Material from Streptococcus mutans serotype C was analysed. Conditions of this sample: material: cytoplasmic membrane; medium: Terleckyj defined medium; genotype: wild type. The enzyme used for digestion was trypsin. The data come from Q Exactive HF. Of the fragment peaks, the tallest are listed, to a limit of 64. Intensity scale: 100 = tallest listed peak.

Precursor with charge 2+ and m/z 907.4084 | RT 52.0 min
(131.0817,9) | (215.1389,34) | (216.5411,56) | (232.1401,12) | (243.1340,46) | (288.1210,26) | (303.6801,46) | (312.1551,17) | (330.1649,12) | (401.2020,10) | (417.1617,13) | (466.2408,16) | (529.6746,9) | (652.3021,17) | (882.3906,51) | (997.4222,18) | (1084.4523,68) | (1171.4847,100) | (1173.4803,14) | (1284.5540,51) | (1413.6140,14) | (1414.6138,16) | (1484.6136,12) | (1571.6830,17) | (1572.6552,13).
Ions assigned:
- 232.14: y2 +GR
- 466.24: y4 +SF
- 652.30: y6 +GE
- 882.39: y8 +TE
- 997.42: y9 +D
- 1084.45: y10 +S
- 1171.48: y11 +S
- 1413.61: y13 +EL
- 1571.68: y15 +SA
- 243.13: b2 +IE
- 330.16: b3 +S
- 401.20: b4 +A
- 312.16: b3-18
- 215.14: a2
- 288.12: int. ESA
- 417.16: int. ESAE
- 1414.61: y13 iso1
Candidate sequences:
  IESAELSSDTEGESFGR - 99%
Chemical formula: C74H116N20O33 | Monoisotopic mass: 1812.8014 Da | Explained intensity: 70% | Cleavages seen: 10 of 16 | Protein match: PTS transporter subunit EIIC (IGS65_008235, A0AAX1K273) | Protein positions: 112-128 | Species: Streptococcus mutans